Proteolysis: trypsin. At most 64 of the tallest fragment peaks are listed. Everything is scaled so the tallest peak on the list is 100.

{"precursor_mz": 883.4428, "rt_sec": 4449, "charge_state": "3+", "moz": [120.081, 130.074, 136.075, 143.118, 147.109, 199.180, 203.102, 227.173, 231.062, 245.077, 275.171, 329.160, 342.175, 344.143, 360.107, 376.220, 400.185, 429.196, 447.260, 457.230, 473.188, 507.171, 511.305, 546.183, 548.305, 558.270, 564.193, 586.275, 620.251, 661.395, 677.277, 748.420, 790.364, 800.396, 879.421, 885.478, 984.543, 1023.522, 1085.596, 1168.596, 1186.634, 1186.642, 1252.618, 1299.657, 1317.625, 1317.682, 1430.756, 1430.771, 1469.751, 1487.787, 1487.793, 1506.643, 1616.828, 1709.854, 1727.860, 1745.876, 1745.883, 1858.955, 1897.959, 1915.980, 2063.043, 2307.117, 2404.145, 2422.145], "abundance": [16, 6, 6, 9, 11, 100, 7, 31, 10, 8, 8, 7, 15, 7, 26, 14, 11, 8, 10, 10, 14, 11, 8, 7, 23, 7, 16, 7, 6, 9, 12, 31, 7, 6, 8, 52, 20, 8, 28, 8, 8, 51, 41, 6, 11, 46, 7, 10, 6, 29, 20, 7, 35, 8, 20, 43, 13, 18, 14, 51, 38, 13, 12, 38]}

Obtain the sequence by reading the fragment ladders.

The precursor, m/z 883.4428 with charge state 3+, has neutral mass 2647.307 Da.

y ladder as read from the C-terminus, with water plus a proton (19.018) as the base:
y2 275.171: +256.153 = tentatively K + Q, order unknown
y3 376.220: +101.049 = T
y4 447.260: +71.040 = A
y5 548.305: +101.045 = T
y6 661.395: +113.090 = L/I
y7 748.420: +87.025 = S
y8 885.478: +137.058 = H
y9 984.543: +99.065 = V
y10 1085.596: +101.053 = T
y11 1186.642: +101.046 = T
y12 1317.682: +131.040 = M
y13 1430.771: +113.089 = L/I
y14 1487.787: +57.016 = G
y15 1616.828: +129.041 = E
y16 1745.876: +129.048 = E
y17 1858.955: +113.079 = L/I
y18 1915.980: +57.025 = G
y19 2063.043: +147.063 = F
y21 2307.117: +244.074 = tentatively D + E, or M(+15.99) + P, order unknown
y22 2422.145: +115.028 = perhaps D
Between the last y ion and the whole peptide (MH+): 226.17 = perhaps L/I + L/I

b ions in order from the N-terminus, measured from a proton (1.007):
b2 227.173: +226.166 = perhaps L/I + L/I
b4 457.230: +230.057 = perhaps D + D
b5 586.275: +129.045 = E
b7 790.364: +204.089 = tentatively F + G, order unknown

Given the precursor mass, the b ion at 457.230 and the y ion at 2307.117 break bonds that are 115.03 apart: D

That gives [226.166][115.028]DEFGLEEGLMTTVHSLTAT[256.153]; these steps do not settle the rest. L is written for L/I.

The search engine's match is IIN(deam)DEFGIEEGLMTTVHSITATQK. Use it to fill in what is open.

226.166 Da is II, whose residues add up to 226.168.
115.028 Da is N(deam), whose residues add up to 115.027.
256.153 Da is QK, whose residues add up to 256.154.
The whole peptide comes to 2647.305 Da, against 2647.307 measured.

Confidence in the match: firm, 98%
Interpreted peaks: y2+ +QK (275.171); y3+ +T (376.220); y4+ +A (447.260); y5+ +T (548.305); y6+ +I (661.395); y7+ +S (748.420); y8+ +H (885.478); y9+ +V (984.543); y10+ +T (1085.596); y11+ +T (1186.642); y12+ +M (1317.682); y13+ +L (1430.771); y14+ +G (1487.787); y15+ +E (1616.828); y16+ +E (1745.876); y17+ +I (1858.955); y18+ +G (1915.980); y19+ +F (2063.043); y21+ +DE (2307.117); y22+ +N(deam) (2422.145); b2+ +II (227.173); b4+ +N(deam)D (457.230); b5+ +E (586.275); b7+ +FG (790.364); y16-H2O+ (1727.860); y18-H2O+ (1897.959); y19-NH3++ (1023.522); y22-H2O+ (2404.145); a2+ (199.180); TT internal (203.102); N(deam)D internal (231.062); DE internal (245.077); IN(deam)D internal (344.143); N(deam)DE internal (360.107); GIEE internal (429.196); IN(deam)DE internal (473.188); N(deam)DEF internal (507.171); immonium F (120.081)